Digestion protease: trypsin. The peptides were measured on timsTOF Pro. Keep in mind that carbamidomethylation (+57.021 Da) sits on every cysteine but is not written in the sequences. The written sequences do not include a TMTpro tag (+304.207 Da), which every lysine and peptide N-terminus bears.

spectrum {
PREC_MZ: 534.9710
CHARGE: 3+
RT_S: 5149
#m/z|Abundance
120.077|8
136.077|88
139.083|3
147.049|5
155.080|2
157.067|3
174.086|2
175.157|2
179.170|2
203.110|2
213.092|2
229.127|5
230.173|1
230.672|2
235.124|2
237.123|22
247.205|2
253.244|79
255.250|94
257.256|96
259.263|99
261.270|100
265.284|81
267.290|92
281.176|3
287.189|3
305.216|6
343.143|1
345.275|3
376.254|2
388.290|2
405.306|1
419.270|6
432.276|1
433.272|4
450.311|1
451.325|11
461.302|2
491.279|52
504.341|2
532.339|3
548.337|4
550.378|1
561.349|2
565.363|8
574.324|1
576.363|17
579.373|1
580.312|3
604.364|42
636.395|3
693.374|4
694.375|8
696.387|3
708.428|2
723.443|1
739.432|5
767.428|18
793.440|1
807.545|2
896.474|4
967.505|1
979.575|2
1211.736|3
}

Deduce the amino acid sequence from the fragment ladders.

A precursor at m/z 534.9710 with charge 3+ means a neutral mass of 1601.891 Da.

y series (read from the C-terminus; start 19.018, water plus a proton):
y1 451.325: +432.307 = K(+304.21)
y2 565.363: +114.038 = N
y3 636.395: +71.032 = A
Interval from the last y ion to the full peptide (MH+): 966.50 = a gap, left open

We read the b series from the N-terminus, starting from a proton (1.007):
b1 376.254: +375.247 = A with the terminal +304.21
b2 491.279: +115.025 = D
b3 604.364: +113.085 = L/I
b4 767.428: +163.064 = Y
b5 896.474: +129.046 = E
b6 967.505: +71.031 = A
How far from the last b ion to MH+ minus water? 617.38 = a gap, left open

For the matched peptide, ADLYEAANK, the calculated mass is 1601.891 Da. Note that the steps do not separate L from I.

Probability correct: 99%
Peaks accounted for:
  136.08 imm Y
  305.22 cleaved tag
  376.25 b1
  451.33 y1
  491.28 b2
  548.34 y2-NH3
  565.36 y2
  576.36 a3
  604.36 b3
  636.40 y3
  739.43 a4
  767.43 b4
  896.47 b5
  967.51 b6